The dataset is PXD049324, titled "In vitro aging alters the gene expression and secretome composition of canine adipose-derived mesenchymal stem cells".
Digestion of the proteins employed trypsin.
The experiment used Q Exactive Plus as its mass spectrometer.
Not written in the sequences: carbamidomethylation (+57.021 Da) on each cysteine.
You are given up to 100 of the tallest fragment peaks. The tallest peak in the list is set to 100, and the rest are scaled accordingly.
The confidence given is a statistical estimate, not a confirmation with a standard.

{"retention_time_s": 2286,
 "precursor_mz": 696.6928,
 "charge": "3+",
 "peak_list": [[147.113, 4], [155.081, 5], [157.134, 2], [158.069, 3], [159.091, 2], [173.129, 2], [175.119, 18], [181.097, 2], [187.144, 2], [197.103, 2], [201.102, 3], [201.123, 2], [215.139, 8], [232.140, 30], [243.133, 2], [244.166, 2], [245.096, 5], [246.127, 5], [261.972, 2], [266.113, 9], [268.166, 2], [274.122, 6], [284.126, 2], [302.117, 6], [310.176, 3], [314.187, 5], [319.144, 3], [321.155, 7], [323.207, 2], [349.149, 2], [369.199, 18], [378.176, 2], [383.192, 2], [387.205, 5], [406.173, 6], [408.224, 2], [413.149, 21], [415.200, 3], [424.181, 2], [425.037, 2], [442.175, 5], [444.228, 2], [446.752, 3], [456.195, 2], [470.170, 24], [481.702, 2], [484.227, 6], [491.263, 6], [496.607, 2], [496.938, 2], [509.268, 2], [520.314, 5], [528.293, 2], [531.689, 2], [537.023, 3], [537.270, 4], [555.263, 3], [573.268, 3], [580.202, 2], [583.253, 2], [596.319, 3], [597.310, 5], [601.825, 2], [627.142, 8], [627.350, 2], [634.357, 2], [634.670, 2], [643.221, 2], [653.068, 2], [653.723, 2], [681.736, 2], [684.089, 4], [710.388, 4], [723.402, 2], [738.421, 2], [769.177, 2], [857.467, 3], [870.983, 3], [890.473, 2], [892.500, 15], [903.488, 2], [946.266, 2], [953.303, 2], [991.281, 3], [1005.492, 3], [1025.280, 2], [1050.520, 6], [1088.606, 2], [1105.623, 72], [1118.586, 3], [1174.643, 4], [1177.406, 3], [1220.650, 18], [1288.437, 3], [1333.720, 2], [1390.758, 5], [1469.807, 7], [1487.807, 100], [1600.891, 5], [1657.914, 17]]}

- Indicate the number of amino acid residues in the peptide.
  Its length is 22 residues.

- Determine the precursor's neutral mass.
  In daltons, 2087.057, from (m/z − 1.00728) × 3.

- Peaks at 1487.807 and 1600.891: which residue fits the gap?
  The step is 113.084; leucine or isoleucine (L/I) has residue mass 113.084 and matches it.

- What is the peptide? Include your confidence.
  #1 EGPM[+15.9949]GLPGIDGRPGPIGPAGAR (99%)

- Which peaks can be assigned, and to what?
  175.119 -> y1; 528.293 -> y6; 738.421 -> y8; 892.500 -> y10; 446.752 -> y10++; 1105.623 -> y12; 1220.650 -> y13; 1390.758 -> y15; 1487.807 -> y16; 1600.891 -> y17; 1657.914 -> y18; 634.670 -> y20+++; 284.126 -> b3; 1088.606 -> y12-NH3; 601.825 -> y13-H2O++; 1469.807 -> y16-H2O; 266.113 -> b3-H2O; 413.149 -> b4-H2O; 424.181 -> b5-CH4SO; 470.170 -> b5-H2O; 537.270 -> b6-CH4SO; 583.253 -> b6-H2O; 155.081 -> internal GP; 245.096 -> internal PM[+15.9949]; 268.166 -> internal GLP; 302.117 -> internal GPM[+15.9949]; 383.192 -> internal PGID; 415.200 -> internal PM[+15.9949]GL; 596.319 -> internal PGIDGR